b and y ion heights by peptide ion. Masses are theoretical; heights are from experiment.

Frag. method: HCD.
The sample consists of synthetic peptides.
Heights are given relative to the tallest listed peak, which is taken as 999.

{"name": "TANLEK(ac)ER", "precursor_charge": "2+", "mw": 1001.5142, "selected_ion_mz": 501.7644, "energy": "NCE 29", "moz": [173.0921,175.1190,287.1350,304.1616,358.7005,400.2191,415.7220,451.2405,474.2671,603.3097,716.3937,830.4366,901.4738], "rel": [450,70,240,80,60,40,60,30,370,799,470,999,80], "ion": ["b2","y1","b3","y2","y5++","b4","y6++","y7++","y3","y4","y5","y6","y7"]}

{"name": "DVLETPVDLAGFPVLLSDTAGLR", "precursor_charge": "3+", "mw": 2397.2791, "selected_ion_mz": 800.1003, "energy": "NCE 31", "moz": [175.1190,215.1026,288.2030,328.1867,416.2616,457.2293,517.3093,558.2770,571.3324,632.3362,655.3297,673.3774,719.3682,832.4523,945.5364,982.5092,1044.6047,1053.5463,1110.5677,1141.6576,1288.7260,1345.7474,1416.7845], "rel": [200,500,50,230,30,140,240,80,190,60,50,40,260,500,490,30,110,40,40,999,50,210,110], "ion": ["y1","b2","y2","b3","y4","b4","y5","b5","y11++","y6","b6","y13++","y7","y8","y9","b9","y10","b10","b11","y11","y12","y13","y14"]}

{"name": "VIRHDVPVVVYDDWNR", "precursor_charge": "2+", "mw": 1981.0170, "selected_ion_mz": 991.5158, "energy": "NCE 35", "moz": [175.1190,213.1598,289.1619,369.2609,458.7718,475.2412,506.3198,508.3060,590.2681,621.3467,705.2951,720.4152,868.3584,885.4395,916.5363,967.4268,1015.6047,1066.4952,1114.6731,1262.6165,1361.6848,1392.7634,1476.7118,1507.7904,1613.7706], "rel": [340,70,40,380,70,999,70,70,639,999,60,290,70,70,90,100,60,70,100,599,410,340,190,380,130], "ion": ["y1","b2","y2","b3","b8++","y3","b4","b9++","y4","b5","y5","b6","y6","y14++","b8","y7","b9","y8","b10","y10","y11","b12","y12","b13","y13"]}

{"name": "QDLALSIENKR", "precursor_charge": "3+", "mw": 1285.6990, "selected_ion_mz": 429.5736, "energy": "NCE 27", "moz": [175.1190,209.1321,244.0928,273.6534,303.2139,330.1954,357.1768,373.7114,417.2568,428.2140,430.2534,465.7720,522.3140,541.2980,546.2994,556.8010,579.8275,628.3301,659.3835,746.4155,859.4996,930.5367], "rel": [100,60,80,40,40,230,40,929,280,30,999,949,230,10,719,10,120,10,250,509,80,30], "ion": ["y1","y3++","b2","y4++","y2","y5++","b3","y6++","y3","b4","y7++","y8++","y9++","b5","y4","b10++","y10++","b6","y5","y6","y7","y8"]}

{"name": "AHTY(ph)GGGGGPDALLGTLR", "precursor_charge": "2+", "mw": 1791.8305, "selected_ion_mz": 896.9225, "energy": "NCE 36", "moz": [175.1190,209.1033,288.2030,310.1510,446.2722,553.1807,559.3562,610.2021,672.4403,743.4774,861.4040,955.5571,1012.5786,1050.3677,1069.6000,1121.4048,1126.6215,1183.6429,1240.6644,1483.6941,1584.7418], "rel": [230,999,40,220,190,70,130,30,40,480,80,110,120,30,110,20,140,120,320,110,110], "ion": ["y1","b2","y2","b3","y4","b4","y5","b5","y6","y7","y17++","y9","y10","b11","y11","b12","y12","y13","y14","y15","y16"]}

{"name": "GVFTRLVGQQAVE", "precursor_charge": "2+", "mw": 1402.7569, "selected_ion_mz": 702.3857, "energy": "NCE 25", "moz": [148.0604,157.0972,247.1288,318.1660,405.2133,446.2245,479.7771,543.8063,550.8066,561.3143,574.2831,579.3250,624.3408,628.8591,631.3046,674.3984,730.3730,773.4669,830.4883,958.5469,1086.6055,1100.6058,1157.6426,1256.7109], "rel": [140,30,280,70,20,110,70,480,40,60,30,999,20,200,100,130,40,639,90,240,150,30,390,40], "ion": ["y1","b2","y2","y3","b4","y4","b9++","b10++","y10++","b5","y5","b11++","y11++","b12++","y6","b6","y7","b7","b8","b9","b10","y10","b11","b12"]}

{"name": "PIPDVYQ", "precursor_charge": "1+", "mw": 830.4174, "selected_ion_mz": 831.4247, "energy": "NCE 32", "moz": [147.0764,211.1441,310.1397,409.2082,423.2238,522.2922,621.2878,685.3555], "rel": [260,170,490,140,90,150,999,70], "ion": ["y1","b2","y2","y3","b4","b5","y5","b6"]}

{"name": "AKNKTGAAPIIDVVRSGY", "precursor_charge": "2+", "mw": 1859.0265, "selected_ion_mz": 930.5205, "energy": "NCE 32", "moz": [200.1394,314.1823,442.2773,482.2358,543.3250,581.3042,590.8379,600.3464,671.3835,680.3726,742.4206,767.9568,773.9330,795.3995,811.4728,830.9545,839.9836,895.0020,908.4836,952.5574,1021.5677,1065.6415,1118.6205,1180.6685,1189.6576,1260.6947,1279.7368,1317.7162,1418.7638,1546.8588,1660.9017], "rel": [210,170,210,60,120,50,10,50,120,360,290,30,130,120,10,140,10,70,100,30,40,30,999,40,390,150,10,589,619,80,30], "ion": ["b2","b3","b4","y4","b5","y5","b12++","b6","b7","y6","b8","b15++","y15++","y7","b16++","y16++","b17++","y17++","y8","b10","y9","b11","y10","b12","y11","y12","b13","y13","y14","y15","y16"]}

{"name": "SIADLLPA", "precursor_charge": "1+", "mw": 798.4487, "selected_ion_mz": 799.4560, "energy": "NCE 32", "moz": [187.1077,201.1234,272.1605,300.1918,387.1874,500.2715,613.3555], "rel": [645,405,152,228,999,911,101], "ion": ["y2","b2","b3","y3","b4","b5","b6"]}

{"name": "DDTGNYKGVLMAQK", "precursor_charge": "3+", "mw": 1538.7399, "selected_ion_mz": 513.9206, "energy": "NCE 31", "moz": [147.1128,231.0612,275.1714,332.1089,346.2085,437.7626,477.2490,519.2943,576.3157,590.3331,604.8264,655.3503,689.4014,712.8638,746.4229,851.3530,874.5179,1037.5812], "rel": [400,440,120,30,360,30,549,40,130,440,609,999,50,60,679,110,160,40], "ion": ["y1","b2","y2","b3","y3","y8++","y4","y9++","y10++","y5","y11++","y12++","y6","y13++","y7","b8","y8","y9"]}

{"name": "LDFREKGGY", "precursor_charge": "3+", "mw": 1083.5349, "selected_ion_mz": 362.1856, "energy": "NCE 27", "moz": [182.0812,229.1183,239.1026,296.1241,355.1850,424.2191,428.7192,486.2327,553.2617,709.3628], "rel": [180,20,80,20,10,30,729,999,30,40], "ion": ["y1","b2","y2","y3","y6++","y4","y7++","y8++","y5","y6"]}

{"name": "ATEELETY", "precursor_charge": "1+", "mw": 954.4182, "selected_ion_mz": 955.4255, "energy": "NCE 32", "moz": [173.0921,182.0812,283.1288,302.1347,431.1772,544.2613,673.3039,774.3516], "rel": [340,220,290,290,999,230,40,80], "ion": ["b2","y1","y2","b3","b4","b5","b6","b7"]}